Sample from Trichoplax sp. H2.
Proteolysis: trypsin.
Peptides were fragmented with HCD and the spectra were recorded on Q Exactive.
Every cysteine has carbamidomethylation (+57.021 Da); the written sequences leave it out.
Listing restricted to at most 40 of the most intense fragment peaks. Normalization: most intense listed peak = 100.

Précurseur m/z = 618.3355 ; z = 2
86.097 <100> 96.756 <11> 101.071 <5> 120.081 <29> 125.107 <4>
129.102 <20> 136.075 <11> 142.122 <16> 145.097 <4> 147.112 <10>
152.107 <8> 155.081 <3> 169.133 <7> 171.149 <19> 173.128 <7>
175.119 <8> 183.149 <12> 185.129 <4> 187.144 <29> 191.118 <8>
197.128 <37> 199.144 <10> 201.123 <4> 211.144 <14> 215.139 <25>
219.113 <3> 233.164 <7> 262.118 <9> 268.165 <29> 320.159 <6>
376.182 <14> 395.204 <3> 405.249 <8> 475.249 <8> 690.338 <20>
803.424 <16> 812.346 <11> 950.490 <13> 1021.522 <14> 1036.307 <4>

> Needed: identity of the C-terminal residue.
Lysine, K.

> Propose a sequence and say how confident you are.
LTAFINTVNDK [secure, 99%]

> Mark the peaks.
Imm-L/I 86.097, b2-H2O+ 197.128, Imm-F 120.081, a2+ 187.144, b3-H2O+ 268.165, b2+ 215.139, y1-H2O+ 129.102, y6+ 690.338, y7+ 803.424, y9+ 1021.522, y3+ 376.182, y8+ 950.490, y1+ 147.112, y4+ 475.249, int(AF-CO) 191.118, int(TV-CO) 173.128, int(TAF) 320.159, int(TV) 201.123, int(AF) 219.113

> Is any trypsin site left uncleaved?
None present.

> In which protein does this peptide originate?
26S proteasome non-ATPase regulatory subunit 4 (TRIADDRAFT_36585, B3S8Y1, Trichoplax adhaerens), residues 153 to 163.

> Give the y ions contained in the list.
y1, y3, y4, y6, y7, y8 and y9.